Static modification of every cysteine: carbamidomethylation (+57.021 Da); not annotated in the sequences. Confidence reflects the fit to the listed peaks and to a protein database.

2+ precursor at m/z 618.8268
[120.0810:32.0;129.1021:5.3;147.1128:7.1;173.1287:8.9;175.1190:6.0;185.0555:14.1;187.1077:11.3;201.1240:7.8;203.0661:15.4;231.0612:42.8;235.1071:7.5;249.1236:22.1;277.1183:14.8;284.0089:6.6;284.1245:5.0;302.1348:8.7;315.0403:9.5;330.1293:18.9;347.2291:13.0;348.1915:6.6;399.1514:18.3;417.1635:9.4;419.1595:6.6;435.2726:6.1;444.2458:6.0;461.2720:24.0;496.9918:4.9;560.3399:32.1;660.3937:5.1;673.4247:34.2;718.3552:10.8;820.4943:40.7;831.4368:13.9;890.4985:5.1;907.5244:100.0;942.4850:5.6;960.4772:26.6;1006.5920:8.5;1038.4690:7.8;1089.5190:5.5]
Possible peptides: {"DDVSFLVNSLK": 0.99}
Mods: none; Elemental formula: C55H89N13O19; Matched intensity: 73%; Bond coverage: 8 of 10; Protein match: Protein FAN (NSMAF, Q92636); Taxon: Homo sapiens
Peak assignments: y(8) at 907.5244, b(2) at 231.0612, y(7) at 820.4943, y(6) at 673.4247, y(5) at 560.3399, F immonium at 120.0810, y(4) at 461.2720, b(3) at 330.1293, b(4)-H2O at 399.1514, a(2) at 203.0661, y(3) at 347.2291, internal VS at 187.1077, b(4) at 417.1635, internal SL-CO at 173.1287, a(3) at 302.1348, y(9) at 1006.5920, internal SL at 201.1240, internal SF at 235.1071, y(1) at 147.1128, internal SFL at 348.1915, y(4)-NH3 at 444.2458, y(1)-H2O at 129.1021, y(8)-NH3 at 890.4985

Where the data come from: The material is from Homo sapiens. Which fragmentation method? HCD.